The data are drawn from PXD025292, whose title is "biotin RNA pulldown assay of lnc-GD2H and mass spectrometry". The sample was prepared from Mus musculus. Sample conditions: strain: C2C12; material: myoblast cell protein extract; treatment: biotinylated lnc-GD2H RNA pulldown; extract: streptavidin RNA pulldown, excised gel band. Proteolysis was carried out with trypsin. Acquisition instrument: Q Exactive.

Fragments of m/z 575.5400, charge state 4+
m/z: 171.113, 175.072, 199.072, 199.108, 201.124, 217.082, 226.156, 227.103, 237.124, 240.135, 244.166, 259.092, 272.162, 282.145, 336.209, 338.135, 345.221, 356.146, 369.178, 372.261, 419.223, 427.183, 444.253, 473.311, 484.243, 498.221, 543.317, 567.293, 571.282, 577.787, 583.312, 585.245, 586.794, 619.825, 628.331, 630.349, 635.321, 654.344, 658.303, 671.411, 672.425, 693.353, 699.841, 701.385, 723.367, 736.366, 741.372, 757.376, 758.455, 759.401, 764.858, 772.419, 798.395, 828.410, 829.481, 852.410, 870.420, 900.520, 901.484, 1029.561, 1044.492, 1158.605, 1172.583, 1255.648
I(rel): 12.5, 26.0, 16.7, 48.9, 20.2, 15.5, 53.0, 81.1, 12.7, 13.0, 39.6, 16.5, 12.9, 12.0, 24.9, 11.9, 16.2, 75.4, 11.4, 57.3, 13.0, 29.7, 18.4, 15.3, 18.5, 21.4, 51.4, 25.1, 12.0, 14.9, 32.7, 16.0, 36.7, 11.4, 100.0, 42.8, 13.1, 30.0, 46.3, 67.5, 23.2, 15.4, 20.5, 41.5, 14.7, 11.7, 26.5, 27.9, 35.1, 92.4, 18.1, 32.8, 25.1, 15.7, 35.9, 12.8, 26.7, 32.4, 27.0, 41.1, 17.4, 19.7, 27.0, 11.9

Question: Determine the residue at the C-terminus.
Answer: Lysine, i.e. K.

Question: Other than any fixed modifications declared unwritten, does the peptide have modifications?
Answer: The answer is no.

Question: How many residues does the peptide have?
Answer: 22 residues.

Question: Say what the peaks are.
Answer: 372.261 -> y3+, 473.311 -> y4+, 671.411 -> y6+, 336.209 -> y6++, 758.455 -> y7+, 829.481 -> y8+, 900.520 -> y9+, 1029.561 -> y10+, 1158.605 -> y11+, 1255.648 -> y12+, 628.331 -> y12++, 419.223 -> y12+++, 736.366 -> y14++, 175.072 -> b2+, 658.303 -> b6+, 757.376 -> b7+, 828.410 -> b8+, 1044.492 -> b10+, 571.282 -> b11++, 619.825 -> y12-NH3++, 338.135 -> internal EPE-H2O, 356.146 -> internal EPE, 427.183 -> internal PEEA, 484.243 -> internal PKEE, 498.221 -> internal PEEAA, 583.312 -> internal PKEEV, 654.344 -> internal PKEEVA

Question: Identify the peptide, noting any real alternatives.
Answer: SSPKEEVASEPEEAASPTTPKK - 98%